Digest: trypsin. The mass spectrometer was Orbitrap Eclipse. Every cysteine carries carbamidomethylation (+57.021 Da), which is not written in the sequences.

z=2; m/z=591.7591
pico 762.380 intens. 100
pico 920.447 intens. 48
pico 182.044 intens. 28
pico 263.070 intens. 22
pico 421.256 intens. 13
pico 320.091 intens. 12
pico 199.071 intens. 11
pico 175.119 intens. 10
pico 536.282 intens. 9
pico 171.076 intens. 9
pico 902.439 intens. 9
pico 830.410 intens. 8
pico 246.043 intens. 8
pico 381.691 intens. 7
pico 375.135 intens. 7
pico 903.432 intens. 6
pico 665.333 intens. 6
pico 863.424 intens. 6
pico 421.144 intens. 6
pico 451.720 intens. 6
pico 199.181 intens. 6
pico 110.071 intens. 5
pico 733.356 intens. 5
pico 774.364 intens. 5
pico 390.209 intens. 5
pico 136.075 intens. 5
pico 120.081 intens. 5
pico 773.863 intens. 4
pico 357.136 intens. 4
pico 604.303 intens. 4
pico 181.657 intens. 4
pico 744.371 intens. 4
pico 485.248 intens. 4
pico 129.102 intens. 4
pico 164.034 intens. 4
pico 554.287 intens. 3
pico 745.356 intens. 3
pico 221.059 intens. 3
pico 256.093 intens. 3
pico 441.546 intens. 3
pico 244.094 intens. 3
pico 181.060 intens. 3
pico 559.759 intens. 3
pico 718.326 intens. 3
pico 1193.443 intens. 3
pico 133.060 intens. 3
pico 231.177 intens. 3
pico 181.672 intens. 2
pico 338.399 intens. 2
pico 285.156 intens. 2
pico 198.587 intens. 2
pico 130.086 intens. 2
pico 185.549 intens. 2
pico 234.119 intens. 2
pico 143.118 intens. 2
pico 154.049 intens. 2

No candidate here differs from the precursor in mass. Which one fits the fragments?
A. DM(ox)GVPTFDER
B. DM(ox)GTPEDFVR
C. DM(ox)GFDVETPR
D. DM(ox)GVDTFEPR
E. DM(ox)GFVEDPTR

B
Match counts for b and y ions: 5 for A, 11 for B, 5 for C, 5 for D and 5 for E.

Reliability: firm
Annotation: 175.12: y1, 421.26: y3, 536.28: y4, 665.33: y5, 762.38: y6, 381.69: y6²⁺, 863.42: y7, 920.45: y8, 263.07: b2, 320.09: b3, 421.14: b4, 744.37: y6-H2O, 745.36: y6-NH3, 902.44: y8-H2O, 451.72: y8-H2O²⁺, 199.07: b2-CH4SO, 256.09: b3-CH4SO, 559.76: p-CH4SO²⁺, 120.08: immonium F